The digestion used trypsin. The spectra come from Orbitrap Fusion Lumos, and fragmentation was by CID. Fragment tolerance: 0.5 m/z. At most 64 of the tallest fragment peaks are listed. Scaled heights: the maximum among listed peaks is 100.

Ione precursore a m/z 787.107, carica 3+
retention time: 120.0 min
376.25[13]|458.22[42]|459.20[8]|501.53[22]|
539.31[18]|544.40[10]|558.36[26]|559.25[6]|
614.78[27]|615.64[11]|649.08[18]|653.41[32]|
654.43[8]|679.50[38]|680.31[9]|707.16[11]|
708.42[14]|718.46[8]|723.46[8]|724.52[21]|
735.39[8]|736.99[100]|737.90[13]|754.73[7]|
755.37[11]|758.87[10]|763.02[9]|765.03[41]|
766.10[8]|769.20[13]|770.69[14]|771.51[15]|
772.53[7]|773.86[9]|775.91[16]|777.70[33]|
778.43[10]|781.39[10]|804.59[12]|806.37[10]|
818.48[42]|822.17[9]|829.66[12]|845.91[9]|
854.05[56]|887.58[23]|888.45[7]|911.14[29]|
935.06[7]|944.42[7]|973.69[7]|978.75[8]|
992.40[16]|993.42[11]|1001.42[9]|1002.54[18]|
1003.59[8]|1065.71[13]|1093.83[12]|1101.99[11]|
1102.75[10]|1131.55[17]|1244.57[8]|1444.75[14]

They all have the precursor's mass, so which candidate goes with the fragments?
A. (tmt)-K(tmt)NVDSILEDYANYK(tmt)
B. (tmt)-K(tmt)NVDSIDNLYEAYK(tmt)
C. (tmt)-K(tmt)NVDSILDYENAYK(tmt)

(A)

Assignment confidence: 0.99
Assignments: b_9(2+) = 736.99, b_11(2+) = 854.05, b_4(2+) = 458.22, b_10(2+) = 818.48, y_9(2+) or b_8(2+) = 679.50, y_3 = 653.41, b_12(2+) = 911.14, b_7(2+) or y_8-NH3(2+) = 614.78, b_6(2+) = 558.36, y_5 or a_4 = 887.58, y_4 = 724.52, y_2 = 539.31, y_6 = 1002.54, y_7 = 1131.55, b_13(2+) = 992.40, y_11-H2O(2+) = 771.51, y_10 = 1444.75, y_1 = 376.25, prec-H2O(3+) = 781.39, y_3 M+1 = 654.43, y_8 = 1244.57, y_6 M+1 = 1003.59